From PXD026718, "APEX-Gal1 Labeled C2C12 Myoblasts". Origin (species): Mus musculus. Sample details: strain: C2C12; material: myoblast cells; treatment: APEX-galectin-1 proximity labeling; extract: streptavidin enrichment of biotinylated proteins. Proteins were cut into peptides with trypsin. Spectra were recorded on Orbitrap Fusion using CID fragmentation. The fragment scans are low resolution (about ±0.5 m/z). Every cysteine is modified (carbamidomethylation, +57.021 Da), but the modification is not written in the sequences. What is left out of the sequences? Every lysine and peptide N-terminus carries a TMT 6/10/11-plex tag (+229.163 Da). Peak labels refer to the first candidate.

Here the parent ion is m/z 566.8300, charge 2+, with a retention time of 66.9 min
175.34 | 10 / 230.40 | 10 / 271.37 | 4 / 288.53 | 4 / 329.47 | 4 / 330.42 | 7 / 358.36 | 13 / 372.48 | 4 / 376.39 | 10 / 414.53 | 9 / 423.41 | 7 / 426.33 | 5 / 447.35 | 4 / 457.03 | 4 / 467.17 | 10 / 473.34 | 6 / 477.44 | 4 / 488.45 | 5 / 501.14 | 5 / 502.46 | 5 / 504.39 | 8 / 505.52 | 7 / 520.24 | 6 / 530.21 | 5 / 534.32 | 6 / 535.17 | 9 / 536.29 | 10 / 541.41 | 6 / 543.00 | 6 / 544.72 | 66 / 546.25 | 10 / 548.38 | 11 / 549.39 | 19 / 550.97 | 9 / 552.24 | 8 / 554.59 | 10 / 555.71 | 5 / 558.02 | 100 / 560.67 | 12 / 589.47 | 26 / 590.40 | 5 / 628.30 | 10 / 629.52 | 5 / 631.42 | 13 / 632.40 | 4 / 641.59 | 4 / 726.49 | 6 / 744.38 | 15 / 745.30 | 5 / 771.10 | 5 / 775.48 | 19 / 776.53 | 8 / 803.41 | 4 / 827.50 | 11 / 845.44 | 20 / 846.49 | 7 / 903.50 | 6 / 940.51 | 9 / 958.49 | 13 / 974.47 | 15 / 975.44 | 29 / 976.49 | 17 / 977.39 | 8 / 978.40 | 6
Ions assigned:
  175.34 y1
  271.37 y2-NH3
  330.42 a1
  358.36 b1
  502.46 y4
  544.72 b3
  558.02 prec-H2O++
  589.47 y5
  590.40 y5 13C
  631.42 b4
  632.40 b4 13C
  726.49 b5-H2O
  744.38 b5
  745.30 b5 13C
  775.48 y7
  776.53 y7 13C
  827.50 b6-H2O
  845.44 b6
  846.49 b6 13C
  940.51 b7-H2O
  958.49 b7
Best candidate: QGESITIR
P(correct): 95%
Modifications: only the fixed ones | Calculated mass: 1131.6451 Da | Error: +0.3 ppm | Share of listed intensity explained: 51% | Backbone bonds with an ion: 6 of 7 | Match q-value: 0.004 | Protein: Platelet-derived growth factor receptor beta (Pdgfrb, P05622) | Residues: 226-233 | Protein's organism: Mus musculus